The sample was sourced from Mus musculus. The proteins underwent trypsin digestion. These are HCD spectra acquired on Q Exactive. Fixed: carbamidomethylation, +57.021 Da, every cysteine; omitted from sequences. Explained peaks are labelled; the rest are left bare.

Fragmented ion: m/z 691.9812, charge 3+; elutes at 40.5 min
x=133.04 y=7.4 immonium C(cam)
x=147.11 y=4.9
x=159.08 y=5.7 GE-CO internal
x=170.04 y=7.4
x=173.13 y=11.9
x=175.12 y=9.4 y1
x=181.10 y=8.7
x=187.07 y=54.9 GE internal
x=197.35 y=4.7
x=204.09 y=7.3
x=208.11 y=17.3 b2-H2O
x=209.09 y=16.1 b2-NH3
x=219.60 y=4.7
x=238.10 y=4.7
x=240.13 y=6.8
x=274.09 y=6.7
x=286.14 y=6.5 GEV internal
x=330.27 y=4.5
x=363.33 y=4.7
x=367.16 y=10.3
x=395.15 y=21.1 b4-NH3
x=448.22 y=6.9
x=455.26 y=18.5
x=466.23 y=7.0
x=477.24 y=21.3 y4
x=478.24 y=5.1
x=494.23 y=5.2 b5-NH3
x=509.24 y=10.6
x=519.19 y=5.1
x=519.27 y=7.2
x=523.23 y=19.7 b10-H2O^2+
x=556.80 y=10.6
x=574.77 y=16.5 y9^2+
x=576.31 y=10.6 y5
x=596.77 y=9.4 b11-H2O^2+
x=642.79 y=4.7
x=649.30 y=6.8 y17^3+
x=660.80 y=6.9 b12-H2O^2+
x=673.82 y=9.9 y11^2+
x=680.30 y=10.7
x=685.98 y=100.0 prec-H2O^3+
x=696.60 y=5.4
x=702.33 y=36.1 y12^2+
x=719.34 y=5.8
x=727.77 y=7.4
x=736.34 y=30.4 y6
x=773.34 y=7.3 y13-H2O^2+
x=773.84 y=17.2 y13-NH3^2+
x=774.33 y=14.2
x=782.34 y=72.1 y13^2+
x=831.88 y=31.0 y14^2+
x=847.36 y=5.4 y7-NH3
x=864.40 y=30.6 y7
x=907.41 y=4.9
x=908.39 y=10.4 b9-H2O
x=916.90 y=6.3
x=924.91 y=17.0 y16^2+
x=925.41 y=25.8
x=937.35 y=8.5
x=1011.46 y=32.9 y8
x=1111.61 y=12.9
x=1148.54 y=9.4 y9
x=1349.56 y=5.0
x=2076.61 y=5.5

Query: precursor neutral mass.
The value is 2072.922 Da, the product of (m/z − 1.00728) and 3.

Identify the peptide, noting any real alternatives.
QPGEVCGPTHFQCVSTNR (very strong, 99%)